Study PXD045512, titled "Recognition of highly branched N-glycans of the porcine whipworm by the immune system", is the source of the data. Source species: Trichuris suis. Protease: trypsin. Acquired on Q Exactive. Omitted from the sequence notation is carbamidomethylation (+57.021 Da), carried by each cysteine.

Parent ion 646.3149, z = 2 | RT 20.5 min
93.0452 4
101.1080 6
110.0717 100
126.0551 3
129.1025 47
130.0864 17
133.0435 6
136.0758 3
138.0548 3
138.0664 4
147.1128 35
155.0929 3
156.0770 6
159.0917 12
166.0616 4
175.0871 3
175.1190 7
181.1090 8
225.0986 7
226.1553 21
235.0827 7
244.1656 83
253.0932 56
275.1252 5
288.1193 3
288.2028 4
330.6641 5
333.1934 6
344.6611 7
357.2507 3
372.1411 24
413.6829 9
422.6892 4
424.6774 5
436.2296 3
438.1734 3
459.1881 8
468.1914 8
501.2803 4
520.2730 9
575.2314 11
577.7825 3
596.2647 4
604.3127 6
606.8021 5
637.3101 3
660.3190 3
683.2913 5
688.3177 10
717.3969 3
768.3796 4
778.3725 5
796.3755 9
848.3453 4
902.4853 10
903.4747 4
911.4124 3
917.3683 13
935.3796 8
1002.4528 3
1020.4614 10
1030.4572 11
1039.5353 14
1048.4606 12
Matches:
* HDHGQICSLPK (prob. 99%)
Elemental formula: C54H86N18O17S | Error: +1.0 ppm | Bond coverage: 9 of 10 | Precursor neutral mass: 1290.615 Da | Order taken from the database: G4-Q5
Assigned peaks: 147.1128 [y1] | 244.1656 [y2] | 357.2507 [y3] | 604.3127 [y5] | 717.3969 [y6] | 902.4853 [y8] | 1039.5353 [y9] | 520.2730 [y9++] | 577.7825 [y10++] | 253.0932 [b2] | 575.2314 [b5] | 288.1193 [b5++] | 688.3177 [b6] | 344.6611 [b6++] | 848.3453 [b7] | 424.6774 [b7++] | 935.3796 [b8] | 468.1914 [b8++] | 1048.4606 [b9] | 129.1025 [y1-H2O] | 130.0864 [y1-NH3] | 226.1553 [y2-H2O] | 235.0827 [b2-H2O] | 372.1411 [b3-H2O] | 917.3683 [b8-H2O] | 459.1881 [b8-H2O++] | 1030.4572 [b9-H2O] | 225.0986 [a2] | 660.3190 [a6] | 1020.4614 [a9] | 637.3101 [prec-H2O++] | 436.2296 [internal-HGQI] | 438.1734 [internal-DHGQ] | 101.1080 [K immonium] | 110.0717 [H immonium] | 133.0435 [C(cam) immonium]